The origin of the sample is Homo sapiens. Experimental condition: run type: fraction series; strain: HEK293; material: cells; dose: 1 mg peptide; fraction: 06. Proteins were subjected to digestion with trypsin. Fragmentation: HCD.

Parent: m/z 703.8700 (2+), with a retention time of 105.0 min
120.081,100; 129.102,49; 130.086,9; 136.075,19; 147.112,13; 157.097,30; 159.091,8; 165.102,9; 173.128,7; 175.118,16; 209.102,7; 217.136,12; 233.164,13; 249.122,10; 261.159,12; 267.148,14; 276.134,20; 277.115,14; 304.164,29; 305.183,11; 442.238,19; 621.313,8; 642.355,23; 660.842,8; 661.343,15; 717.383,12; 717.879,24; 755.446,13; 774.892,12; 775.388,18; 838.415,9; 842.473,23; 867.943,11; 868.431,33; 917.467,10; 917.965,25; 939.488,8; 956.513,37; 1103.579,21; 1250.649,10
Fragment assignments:
immonium F	120.081
a1+	129.102
y1-NH3+	130.086
y1+	147.112
b1+	157.097
int(HA)	209.102
b2+	304.164
y3+	305.183
y4+	442.238
y6+	642.355
y7+	755.446
y8+	842.473
y9-NH3+	939.488
y9+	956.513
y10+	1103.579
y11+	1250.649
Candidate peptides: {"[Carbamyl]-IFFNSLSLHASK": 0.99}
Precursor error: -7.1 ppm; Share of listed intensity explained: 54%; Bond coverage: 9 of 11; Source protein: Conserved oligomeric Golgi complex subunit 6 (COG6, Q9Y2V7); Position in protein: 413-424; Species: Homo sapiens; Measured neutral mass: 1405.725 Da; Order taken from the database: S7-L8, A10-S11